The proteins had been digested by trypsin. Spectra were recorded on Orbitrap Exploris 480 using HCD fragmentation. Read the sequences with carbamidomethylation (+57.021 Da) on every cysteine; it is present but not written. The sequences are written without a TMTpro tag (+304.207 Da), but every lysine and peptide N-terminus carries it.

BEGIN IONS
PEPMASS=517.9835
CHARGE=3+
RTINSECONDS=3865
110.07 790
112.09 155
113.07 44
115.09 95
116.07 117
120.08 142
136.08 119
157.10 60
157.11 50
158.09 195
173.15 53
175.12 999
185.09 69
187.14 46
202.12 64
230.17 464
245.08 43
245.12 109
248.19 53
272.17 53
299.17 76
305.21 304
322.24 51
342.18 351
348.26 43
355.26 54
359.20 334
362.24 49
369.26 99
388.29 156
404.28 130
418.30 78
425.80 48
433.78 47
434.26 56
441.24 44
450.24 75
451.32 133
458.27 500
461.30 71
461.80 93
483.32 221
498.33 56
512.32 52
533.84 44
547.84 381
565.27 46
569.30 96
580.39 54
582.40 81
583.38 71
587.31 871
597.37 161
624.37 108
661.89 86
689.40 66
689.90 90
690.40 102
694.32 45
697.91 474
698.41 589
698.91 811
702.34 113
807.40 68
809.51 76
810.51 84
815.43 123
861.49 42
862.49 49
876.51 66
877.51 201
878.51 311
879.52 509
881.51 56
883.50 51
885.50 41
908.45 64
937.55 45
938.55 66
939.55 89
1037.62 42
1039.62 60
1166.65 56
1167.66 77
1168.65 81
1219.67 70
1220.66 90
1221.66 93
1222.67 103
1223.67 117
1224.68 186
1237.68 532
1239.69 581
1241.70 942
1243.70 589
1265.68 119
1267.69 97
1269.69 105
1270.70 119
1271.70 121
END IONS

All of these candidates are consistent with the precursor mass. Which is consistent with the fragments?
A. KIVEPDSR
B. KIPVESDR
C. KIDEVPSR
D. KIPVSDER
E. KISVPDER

The answer is C, KIDEVPSR.

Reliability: very strong
Annotation: 112.09 (immonium R-17), 157.11 (y1-18), 158.09 (y1-17), 175.12 (y1), 245.12 (y2-17), 305.21 (whole tag), 342.18 (y3-17), 359.20 (y3), 369.26 (b1(2+)), 425.80 (b2(2+)), 441.24 (y4-17), 458.27 (y4), 483.32 (b3(2+)), 547.84 (b4(2+)), 569.30 (y5-18), 587.31 (y5), 597.37 (b5(2+)), 702.34 (y6), 815.43 (y7)